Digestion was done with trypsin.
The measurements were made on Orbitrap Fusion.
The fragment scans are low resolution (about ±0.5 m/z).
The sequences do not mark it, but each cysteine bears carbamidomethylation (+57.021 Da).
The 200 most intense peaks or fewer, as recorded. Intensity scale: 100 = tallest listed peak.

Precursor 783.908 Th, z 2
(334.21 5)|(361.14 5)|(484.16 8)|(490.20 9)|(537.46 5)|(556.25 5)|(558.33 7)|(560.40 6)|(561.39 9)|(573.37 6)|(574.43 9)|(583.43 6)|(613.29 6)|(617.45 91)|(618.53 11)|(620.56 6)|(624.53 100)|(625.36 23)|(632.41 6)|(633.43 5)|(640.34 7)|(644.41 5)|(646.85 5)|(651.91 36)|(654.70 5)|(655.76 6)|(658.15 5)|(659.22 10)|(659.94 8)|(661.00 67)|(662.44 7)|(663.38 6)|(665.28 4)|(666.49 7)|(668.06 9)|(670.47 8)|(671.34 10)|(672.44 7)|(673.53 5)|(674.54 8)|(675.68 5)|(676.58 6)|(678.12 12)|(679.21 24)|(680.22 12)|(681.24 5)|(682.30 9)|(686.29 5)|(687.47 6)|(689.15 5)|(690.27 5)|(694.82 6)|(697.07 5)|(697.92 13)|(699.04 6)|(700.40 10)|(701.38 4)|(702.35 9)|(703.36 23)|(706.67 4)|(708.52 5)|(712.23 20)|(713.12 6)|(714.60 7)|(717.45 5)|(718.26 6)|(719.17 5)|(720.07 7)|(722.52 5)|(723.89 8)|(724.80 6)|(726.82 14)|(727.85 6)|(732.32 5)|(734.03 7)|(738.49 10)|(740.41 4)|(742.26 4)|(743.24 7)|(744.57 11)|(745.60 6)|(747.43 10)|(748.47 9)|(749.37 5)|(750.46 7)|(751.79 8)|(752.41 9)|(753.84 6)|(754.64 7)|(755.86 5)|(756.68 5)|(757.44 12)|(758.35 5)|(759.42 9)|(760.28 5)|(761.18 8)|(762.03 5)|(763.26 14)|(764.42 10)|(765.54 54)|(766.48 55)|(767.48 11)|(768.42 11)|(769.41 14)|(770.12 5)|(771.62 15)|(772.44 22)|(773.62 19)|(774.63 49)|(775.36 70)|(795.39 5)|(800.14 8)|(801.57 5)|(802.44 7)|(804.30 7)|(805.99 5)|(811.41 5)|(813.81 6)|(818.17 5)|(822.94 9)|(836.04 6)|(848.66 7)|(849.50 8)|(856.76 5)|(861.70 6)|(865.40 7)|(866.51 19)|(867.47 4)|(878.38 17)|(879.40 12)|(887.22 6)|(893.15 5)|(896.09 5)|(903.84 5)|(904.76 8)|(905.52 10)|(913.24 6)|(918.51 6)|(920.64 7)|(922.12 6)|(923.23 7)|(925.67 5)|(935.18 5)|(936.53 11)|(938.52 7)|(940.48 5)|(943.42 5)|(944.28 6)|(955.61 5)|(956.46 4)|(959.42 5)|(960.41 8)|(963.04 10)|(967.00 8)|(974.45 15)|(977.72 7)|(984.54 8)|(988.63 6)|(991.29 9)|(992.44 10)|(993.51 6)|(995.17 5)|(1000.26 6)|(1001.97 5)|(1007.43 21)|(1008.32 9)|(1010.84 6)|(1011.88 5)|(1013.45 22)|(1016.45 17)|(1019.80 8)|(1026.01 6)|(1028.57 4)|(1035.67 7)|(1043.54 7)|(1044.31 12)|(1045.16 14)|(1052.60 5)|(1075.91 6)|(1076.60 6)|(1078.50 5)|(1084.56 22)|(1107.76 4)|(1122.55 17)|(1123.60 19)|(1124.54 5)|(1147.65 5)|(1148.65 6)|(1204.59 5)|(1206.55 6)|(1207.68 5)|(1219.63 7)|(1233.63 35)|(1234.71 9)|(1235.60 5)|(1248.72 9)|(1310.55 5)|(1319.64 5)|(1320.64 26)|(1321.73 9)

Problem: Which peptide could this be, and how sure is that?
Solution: VFSPEEISAM[Oxidation]VLTK (firm)

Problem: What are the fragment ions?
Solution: 334.21 b3 | 361.14 y3 | 617.45 y11(2+) | 651.91 y12-H2O(2+) | 661.00 y12(2+) | 671.34 b6-H2O | 765.54 y7 | 775.36 p-H2O(2+) | 802.44 b7 | 878.38 y8 | 879.40 y8+i | 960.41 b9 | 1007.43 y9 | 1008.32 y9+i | 1206.55 b11 | 1207.68 b11+i | 1233.63 y11 | 1234.71 y11+i | 1319.64 b12 | 1320.64 y12 | 1321.73 y12+i

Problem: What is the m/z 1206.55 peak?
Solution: m/z 1206.55 corresponds to b11, i.e. the first 11 residues (VFSPEEISAMV), charge 1+.

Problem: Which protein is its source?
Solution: Luminal-binding protein 5 (KP509_32G054900, A0A8T2QVH8), residues 161 to 174; it is shared, with other genes numbering 1.

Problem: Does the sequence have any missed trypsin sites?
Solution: No, none.